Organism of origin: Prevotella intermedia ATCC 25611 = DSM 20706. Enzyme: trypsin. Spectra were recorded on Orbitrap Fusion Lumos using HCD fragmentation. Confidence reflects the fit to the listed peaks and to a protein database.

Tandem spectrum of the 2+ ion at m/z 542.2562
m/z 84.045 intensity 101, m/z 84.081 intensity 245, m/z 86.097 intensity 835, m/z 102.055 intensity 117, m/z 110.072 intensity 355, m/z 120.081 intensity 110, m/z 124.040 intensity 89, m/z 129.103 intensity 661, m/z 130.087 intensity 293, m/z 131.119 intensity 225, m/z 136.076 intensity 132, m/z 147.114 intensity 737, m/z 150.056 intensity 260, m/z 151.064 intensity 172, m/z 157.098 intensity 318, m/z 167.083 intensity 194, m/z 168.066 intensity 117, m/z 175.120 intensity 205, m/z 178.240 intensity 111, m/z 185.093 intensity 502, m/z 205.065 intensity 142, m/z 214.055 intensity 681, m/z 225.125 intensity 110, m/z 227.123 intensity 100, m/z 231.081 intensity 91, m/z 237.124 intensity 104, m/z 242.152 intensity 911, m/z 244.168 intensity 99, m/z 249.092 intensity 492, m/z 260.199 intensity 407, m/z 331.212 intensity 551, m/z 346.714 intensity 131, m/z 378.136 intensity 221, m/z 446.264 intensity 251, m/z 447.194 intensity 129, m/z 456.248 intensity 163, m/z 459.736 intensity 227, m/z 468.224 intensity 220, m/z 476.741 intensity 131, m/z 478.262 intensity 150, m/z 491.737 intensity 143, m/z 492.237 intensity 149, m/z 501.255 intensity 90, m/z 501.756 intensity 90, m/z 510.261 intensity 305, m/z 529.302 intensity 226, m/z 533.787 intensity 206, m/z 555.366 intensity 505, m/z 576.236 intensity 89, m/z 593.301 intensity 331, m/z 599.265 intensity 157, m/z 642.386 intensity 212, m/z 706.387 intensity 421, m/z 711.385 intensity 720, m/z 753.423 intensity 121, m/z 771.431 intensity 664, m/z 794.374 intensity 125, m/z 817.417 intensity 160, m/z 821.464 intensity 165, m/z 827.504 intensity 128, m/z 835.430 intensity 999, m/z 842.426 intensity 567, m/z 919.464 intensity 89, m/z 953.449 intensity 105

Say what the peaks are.
147.114 [y1]; 260.199 [y2]; 446.264 [y4]; 593.301 [y5]; 706.387 [y6]; 835.430 [y7]; 491.737 [y8++]; 249.092 [b2]; 378.136 [b3]; 129.103 [y1-H2O]; 130.087 [y1-NH3]; 529.302 [y5-CH4SO]; 642.386 [y6-CH4SO]; 771.431 [y7-CH4SO]; 817.417 [y7-H2O]; 459.736 [y8-CH4SO++]; 185.093 [b2-CH4SO]; 231.081 [b2-H2O]; 510.261 [prec-CH4SO++]; 447.194 [internal-EIM[+15.9949]G]; 84.045 [immonium E-H2O]; 84.081 [immonium K-NH3]; 86.097 [immonium L/I]; 102.055 [immonium E]; 492.237 [y8++ isotope]

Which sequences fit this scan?
1. TM[+15.9949]EIM[+15.9949]GEIK | 99%

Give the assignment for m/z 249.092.
m/z 249.092, ion b2, the first 2 residues (TM), charge 1+.